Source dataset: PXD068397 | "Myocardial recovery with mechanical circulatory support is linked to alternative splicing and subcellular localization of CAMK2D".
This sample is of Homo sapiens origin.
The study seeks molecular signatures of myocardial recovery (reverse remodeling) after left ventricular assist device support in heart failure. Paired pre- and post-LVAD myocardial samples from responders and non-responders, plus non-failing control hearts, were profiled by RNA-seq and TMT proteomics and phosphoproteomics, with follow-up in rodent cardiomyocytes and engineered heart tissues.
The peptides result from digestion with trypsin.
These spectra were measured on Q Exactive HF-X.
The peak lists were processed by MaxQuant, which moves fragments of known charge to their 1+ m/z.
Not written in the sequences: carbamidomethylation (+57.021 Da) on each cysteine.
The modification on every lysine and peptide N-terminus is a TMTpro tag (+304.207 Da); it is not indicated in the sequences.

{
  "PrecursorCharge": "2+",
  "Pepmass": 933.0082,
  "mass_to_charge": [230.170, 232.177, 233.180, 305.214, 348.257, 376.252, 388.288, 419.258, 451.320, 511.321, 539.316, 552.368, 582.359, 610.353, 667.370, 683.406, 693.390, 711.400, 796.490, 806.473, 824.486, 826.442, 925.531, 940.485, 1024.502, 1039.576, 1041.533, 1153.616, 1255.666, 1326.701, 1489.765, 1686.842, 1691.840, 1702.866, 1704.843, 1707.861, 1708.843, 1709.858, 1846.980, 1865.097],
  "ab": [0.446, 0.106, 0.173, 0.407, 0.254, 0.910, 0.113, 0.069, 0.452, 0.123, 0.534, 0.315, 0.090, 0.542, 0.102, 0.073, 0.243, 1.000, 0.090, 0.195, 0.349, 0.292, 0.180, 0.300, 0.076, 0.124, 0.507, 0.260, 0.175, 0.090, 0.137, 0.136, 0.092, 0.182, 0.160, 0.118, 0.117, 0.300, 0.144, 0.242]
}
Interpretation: AYATITNNCTK [very strong]
Mods: only the fixed ones | Calculated mass: 1864.0010 Da | Precursor mass error: +0.5 ppm | Explained intensity: 76% | Cleavages seen: 10 of 10 | Source protein: Titin (TTN, Q8WZ42) | Taxon: Homo sapiens | Precursor neutral mass: 1864.002 Da | Order not shown by the fragments: none
Assignments: cleaved tag at 305.21, a1+ at 348.26, b1+ at 376.25, y1+ at 451.32, a2+ at 511.32, b2+ at 539.32, y2+ at 552.37, a3+ at 582.36, b3+ at 610.35, a4+ at 683.41, b4-H2O+ at 693.39, b4+ at 711.40, a5+ at 796.49, b5-H2O+ at 806.47, b5+ at 824.49, y4+ at 826.44, b6+ at 925.53, y5+ at 940.49, y6-NH3+ at 1024.50, b7+ at 1039.58, y6+ at 1041.53, b8+ at 1153.62, y8+ at 1255.67, y9+ at 1326.70, y10+ at 1489.77